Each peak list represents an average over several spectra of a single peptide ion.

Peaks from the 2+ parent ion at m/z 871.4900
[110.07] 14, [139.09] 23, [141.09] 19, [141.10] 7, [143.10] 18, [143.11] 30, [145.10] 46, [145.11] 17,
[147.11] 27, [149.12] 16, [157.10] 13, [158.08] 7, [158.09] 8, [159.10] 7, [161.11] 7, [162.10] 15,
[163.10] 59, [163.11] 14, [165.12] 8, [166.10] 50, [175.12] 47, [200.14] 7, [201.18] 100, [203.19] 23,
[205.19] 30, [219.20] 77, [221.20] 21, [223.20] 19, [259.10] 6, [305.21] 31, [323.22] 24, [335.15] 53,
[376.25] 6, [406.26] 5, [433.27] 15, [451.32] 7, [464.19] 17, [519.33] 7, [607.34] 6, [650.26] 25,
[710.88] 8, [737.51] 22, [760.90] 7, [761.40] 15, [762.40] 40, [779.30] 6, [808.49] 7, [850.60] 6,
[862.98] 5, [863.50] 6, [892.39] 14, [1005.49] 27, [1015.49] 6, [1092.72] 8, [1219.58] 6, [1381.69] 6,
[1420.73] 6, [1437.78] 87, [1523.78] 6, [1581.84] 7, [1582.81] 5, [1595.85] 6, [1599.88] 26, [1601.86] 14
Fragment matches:
| m/z | ion |
|---|---|
| 175.12 | y1+ +R |
| 335.15 | y2+ +C[+57.0215] |
| 464.19 | y3+ +E |
| 650.26 | y5+ +GE |
| 779.30 | y6+ +E |
| 892.39 | y7+ +L |
| 1005.49 | y8+ +L |
| 737.51 | b1+ +[+304.2054]-K[+304.2054] |
| 850.60 | b2+ +L |
| 1092.72 | b4+ +LE |
| 158.09 | y1-NH3+ |
| 862.98 | prec-NH3++ |
| 305.21 | whole tag |
Proposed peptide: [+304.2054]-K[+304.2054]LLEGEEC[+57.0215]R
Confidence: 99%
Modified residues: an iTRAQ 8-plex tag on the N-terminus, an iTRAQ 8-plex tag on K1 and carbamidomethylation on C8
Matched intensity: 21%
Bonds covered: 7 of 8

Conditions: The biological source of the sample is Escherichia coli. Fragmentation was done with HCD.